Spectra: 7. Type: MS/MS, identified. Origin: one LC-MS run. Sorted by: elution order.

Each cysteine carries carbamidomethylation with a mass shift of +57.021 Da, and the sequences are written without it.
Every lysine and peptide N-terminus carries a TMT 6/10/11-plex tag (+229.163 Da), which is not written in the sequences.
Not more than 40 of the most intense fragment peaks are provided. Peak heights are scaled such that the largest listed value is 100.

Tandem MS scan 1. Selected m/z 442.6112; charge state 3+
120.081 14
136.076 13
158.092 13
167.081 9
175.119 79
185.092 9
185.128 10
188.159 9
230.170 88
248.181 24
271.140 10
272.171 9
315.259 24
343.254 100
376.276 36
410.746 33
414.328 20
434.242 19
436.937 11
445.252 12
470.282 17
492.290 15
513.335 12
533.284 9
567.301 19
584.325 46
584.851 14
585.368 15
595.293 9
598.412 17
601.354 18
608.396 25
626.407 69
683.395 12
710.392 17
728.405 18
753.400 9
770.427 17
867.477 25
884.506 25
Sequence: LVPSVNGVRR, very strong
Share of listed intensity explained: 70%
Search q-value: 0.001
Neutral mass: 1324.812 Da
Ion assignments:
120.081 14 ?
136.076 13 ?
158.092 13 y1-NH3
167.081 9 internal-PS-H2O
175.119 79 y1
185.092 9 internal-PS
185.128 10 ?
188.159 9 ?
230.170 88 whole tag
248.181 24 ?
271.140 10 internal-VNG
272.171 9 ?
315.259 24 a1
343.254 100 b1
376.276 36 ?
410.746 33 ?
414.328 20 a2
434.242 19 y8-NH3++
436.937 11 precursor-NH3+++
445.252 12 ?
470.282 17 y4-NH3
492.290 15 y9++
513.335 12 ?
533.284 9 ?
567.301 19 ?
584.325 46 y5-NH3
584.851 14 ?
585.368 15 ?
595.293 9 ?
598.412 17 a4
601.354 18 y5
608.396 25 b4-H2O
626.407 69 b4
683.395 12 y6-NH3
710.392 17 ?
728.405 18 ?
753.400 9 ?
770.427 17 y7-NH3
867.477 25 y8-NH3
884.506 25 y8

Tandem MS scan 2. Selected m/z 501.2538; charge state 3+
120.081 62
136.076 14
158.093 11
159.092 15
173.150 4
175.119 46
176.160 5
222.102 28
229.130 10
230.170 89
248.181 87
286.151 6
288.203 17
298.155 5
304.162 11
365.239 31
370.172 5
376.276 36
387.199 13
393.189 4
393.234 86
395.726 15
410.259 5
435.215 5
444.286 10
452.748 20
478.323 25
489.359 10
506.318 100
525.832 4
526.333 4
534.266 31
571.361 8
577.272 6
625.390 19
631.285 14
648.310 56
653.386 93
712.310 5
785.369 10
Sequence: YIFHNFM[+15.9949]ER, very strong
Share of listed intensity explained: 72%
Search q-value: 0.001
Neutral mass: 1500.740 Da
Ion assignments:
120.081 62 imm F
136.076 14 imm Y
158.093 11 y1-NH3
159.092 15 ?
173.150 4 ?
175.119 46 y1
176.160 5 ?
222.102 28 ?
229.130 10 ?
230.170 89 whole tag
248.181 87 ?
286.151 6 y2-H2O
288.203 17 ?
298.155 5 ?
304.162 11 y2
365.239 31 a1
370.172 5 ?
376.276 36 ?
387.199 13 y3-CH4SO
393.189 4 ?
393.234 86 b1
395.726 15 b4++
410.259 5 ?
435.215 5 ?
444.286 10 ?
452.748 20 b5++
478.323 25 a2
489.359 10 ?
506.318 100 b2
525.832 4 ?
526.333 4 ?
534.266 31 y4-CH4SO
571.361 8 ?
577.272 6 ?
625.390 19 a3
631.285 14 ?
648.310 56 y5-CH4SO
653.386 93 b3
712.310 5 y5
785.369 10 y6-CH4SO

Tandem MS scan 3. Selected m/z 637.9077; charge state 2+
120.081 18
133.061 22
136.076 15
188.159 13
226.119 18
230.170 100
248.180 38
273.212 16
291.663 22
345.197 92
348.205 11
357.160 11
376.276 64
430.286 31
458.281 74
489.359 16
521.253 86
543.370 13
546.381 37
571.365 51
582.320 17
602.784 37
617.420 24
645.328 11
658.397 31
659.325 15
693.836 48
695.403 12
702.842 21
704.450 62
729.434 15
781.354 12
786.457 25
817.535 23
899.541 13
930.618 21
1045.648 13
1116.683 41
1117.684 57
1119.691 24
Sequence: DLISAGLK, very strong
Share of listed intensity explained: 54%
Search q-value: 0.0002
Neutral mass: 1273.801 Da
Ion assignments:
120.081 18 ?
133.061 22 ?
136.076 15 ?
188.159 13 ?
226.119 18 ?
230.170 100 whole tag
248.180 38 ?
273.212 16 ?
291.663 22 ?
345.197 92 b1
348.205 11 ?
357.160 11 ?
376.276 64 y1
430.286 31 a2
458.281 74 b2
489.359 16 y2
521.253 86 ?
543.370 13 a3
546.381 37 y3
571.365 51 b3
582.320 17 ?
602.784 37 ?
617.420 24 y4
645.328 11 ?
658.397 31 b4
659.325 15 ?
693.836 48 ?
695.403 12 ?
702.842 21 ?
704.450 62 y5
729.434 15 b5
781.354 12 ?
786.457 25 b6
817.535 23 y6
899.541 13 b7
930.618 21 y7
1045.648 13 ?
1116.683 41 ?
1117.684 57 ?
1119.691 24 ?

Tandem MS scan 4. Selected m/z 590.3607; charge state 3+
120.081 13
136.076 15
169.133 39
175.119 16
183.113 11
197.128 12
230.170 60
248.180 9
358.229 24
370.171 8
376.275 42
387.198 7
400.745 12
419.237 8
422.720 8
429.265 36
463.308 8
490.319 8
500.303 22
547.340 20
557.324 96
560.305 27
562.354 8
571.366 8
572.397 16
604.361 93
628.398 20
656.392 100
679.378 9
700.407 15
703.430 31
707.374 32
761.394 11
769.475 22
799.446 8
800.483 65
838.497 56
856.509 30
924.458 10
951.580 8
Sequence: QAAGVISLPVGGNK, very strong
Share of listed intensity explained: 76%
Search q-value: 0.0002
Neutral mass: 1768.060 Da
Ion assignments:
120.081 13 ?
136.076 15 ?
169.133 39 internal-PV-CO
175.119 16 ?
183.113 11 ?
197.128 12 internal-PV
230.170 60 whole tag
248.180 9 ?
358.229 24 b1
370.171 8 ?
376.275 42 y1
387.198 7 ?
400.745 12 y6++
419.237 8 ?
422.720 8 ?
429.265 36 b2
463.308 8 ?
490.319 8 y2
500.303 22 b3
547.340 20 y3
557.324 96 b4
560.305 27 ?
562.354 8 ?
571.366 8 ?
572.397 16 ?
604.361 93 y4
628.398 20 a5
656.392 100 b5
679.378 9 ?
700.407 15 ?
703.430 31 y5
707.374 32 ?
761.394 11 ?
769.475 22 b6
799.446 8 ?
800.483 65 y6
838.497 56 b7-H2O
856.509 30 b7
924.458 10 ?
951.580 8 b8-H2O
Likely interfering peptide: QAMFHYFQVPDR/3 at m/z 589.97, with 175.119 y1; 387.198 y3; 560.305 b3; 707.374 b4; 761.394 y6; 924.458 y7

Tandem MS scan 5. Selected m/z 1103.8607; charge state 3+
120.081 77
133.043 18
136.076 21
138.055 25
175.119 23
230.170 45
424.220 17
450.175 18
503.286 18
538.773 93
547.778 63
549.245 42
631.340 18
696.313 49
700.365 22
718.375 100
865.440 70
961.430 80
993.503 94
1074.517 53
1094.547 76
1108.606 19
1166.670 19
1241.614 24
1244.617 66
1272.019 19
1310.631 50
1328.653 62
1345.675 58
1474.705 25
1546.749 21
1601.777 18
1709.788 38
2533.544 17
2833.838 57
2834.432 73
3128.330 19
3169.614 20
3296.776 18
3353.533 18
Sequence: LCQSFQTFSICYAETGLLGAHFVCDR, very strong
Share of listed intensity explained: 68%
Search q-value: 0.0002
Neutral mass: 3308.560 Da
Ion assignments:
120.081 77 imm F
133.043 18 imm C(cam)
136.076 21 imm Y
138.055 25 ?
175.119 23 y1
230.170 45 whole tag
424.220 17 ?
450.175 18 y3
503.286 18 b2
538.773 93 ?
547.778 63 ?
549.245 42 y4
631.340 18 b3
696.313 49 y5
700.365 22 b4-H2O
718.375 100 b4
865.440 70 b5
961.430 80 y8
993.503 94 b6
1074.517 53 y9
1094.547 76 b7
1108.606 19 ?
1166.670 19 ?
1241.614 24 b8
1244.617 66 y11
1272.019 19 ?
1310.631 50 b9-H2O
1328.653 62 b9
1345.675 58 y12
1474.705 25 y13
1546.749 21 ?
1601.777 18 b11
1709.788 38 ?
2533.544 17 ?
2833.838 57 ?
2834.432 73 ?
3128.330 19 ?
3169.614 20 ?
3296.776 18 ?
3353.533 18 ?

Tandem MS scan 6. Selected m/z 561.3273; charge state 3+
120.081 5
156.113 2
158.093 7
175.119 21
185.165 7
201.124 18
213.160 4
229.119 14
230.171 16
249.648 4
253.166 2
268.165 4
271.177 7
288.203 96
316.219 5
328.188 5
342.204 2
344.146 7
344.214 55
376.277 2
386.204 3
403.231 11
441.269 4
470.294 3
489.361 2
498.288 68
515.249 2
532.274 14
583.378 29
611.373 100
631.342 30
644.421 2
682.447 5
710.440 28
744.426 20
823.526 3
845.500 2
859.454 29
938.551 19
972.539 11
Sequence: NPGLVLDIVEDLR, very strong
Share of listed intensity explained: 97%
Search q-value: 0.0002
Neutral mass: 1680.960 Da
Ion assignments:
120.081 5 ?
156.113 2 ?
158.093 7 y1-NH3
175.119 21 y1
185.165 7 internal-LV-CO
201.124 18 internal-LD-CO
213.160 4 internal-LV
229.119 14 internal-LD
230.171 16 whole tag
249.648 4 ?
253.166 2 ?
268.165 4 internal-PGL
271.177 7 y2-NH3
288.203 96 y2
316.219 5 a1
328.188 5 internal-VLD
342.204 2 internal-LDI
344.146 7 internal-VED
344.214 55 b1
376.277 2 ?
386.204 3 y3-NH3
403.231 11 y3
441.269 4 b2
470.294 3 a3
489.361 2 ?
498.288 68 b3
515.249 2 y4-NH3
532.274 14 y4
583.378 29 a4
611.373 100 b4
631.342 30 y5
644.421 2 ?
682.447 5 a5
710.440 28 b5
744.426 20 y6
823.526 3 b6
845.500 2 ?
859.454 29 y7
938.551 19 b7
972.539 11 y8

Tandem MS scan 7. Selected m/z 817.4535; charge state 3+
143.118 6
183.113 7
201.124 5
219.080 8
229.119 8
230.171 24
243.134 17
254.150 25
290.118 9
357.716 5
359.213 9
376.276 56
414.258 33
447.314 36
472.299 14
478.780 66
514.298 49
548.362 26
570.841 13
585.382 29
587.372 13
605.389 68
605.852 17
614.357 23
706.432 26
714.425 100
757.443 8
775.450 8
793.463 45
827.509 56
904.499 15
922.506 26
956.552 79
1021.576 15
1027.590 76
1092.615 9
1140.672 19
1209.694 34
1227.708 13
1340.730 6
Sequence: ELLELEALSMAVESTGTAK, very strong
Share of listed intensity explained: 78%
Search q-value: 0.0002
Neutral mass: 2449.339 Da
Ion assignments:
143.118 6 ?
183.113 7 internal-LS-H2O
201.124 5 internal-LS
219.080 8 internal-SM
229.119 8 internal-VE
230.171 24 whole tag
243.134 17 internal-LE
254.150 25 ?
290.118 9 internal-SMA
357.716 5 ?
359.213 9 b1
376.276 56 y1
414.258 33 ?
447.314 36 y2
472.299 14 b2
478.780 66 ?
514.298 49 ?
548.362 26 y3
570.841 13 ?
585.382 29 b3
587.372 13 y4-H2O
605.389 68 y4
605.852 17 ?
614.357 23 ?
706.432 26 y5
714.425 100 b4
757.443 8 ?
775.450 8 y6-H2O
793.463 45 y6
827.509 56 b5
904.499 15 y7-H2O
922.506 26 y7
956.552 79 b6
1021.576 15 y8
1027.590 76 b7
1092.615 9 y9
1140.672 19 b8
1209.694 34 b9-H2O
1227.708 13 b9
1340.730 6 b10-H2O

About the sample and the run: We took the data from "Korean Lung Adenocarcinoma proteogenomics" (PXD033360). The sample comes from Homo sapiens. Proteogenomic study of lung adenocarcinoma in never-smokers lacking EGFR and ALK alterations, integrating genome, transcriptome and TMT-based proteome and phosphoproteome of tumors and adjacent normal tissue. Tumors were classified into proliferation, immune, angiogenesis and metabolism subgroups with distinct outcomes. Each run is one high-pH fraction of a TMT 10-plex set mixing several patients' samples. Sample conditions: material: lung tissue; clinical group: never-smoker lung adenocarcinoma without EGFR or ALK alteration; extract: tryptic peptides, high-pH reversed-phase fraction, global proteome; fraction: 16. The digesting enzyme was trypsin. The fragmentation method was HCD, and the measurements were made on Q Exactive.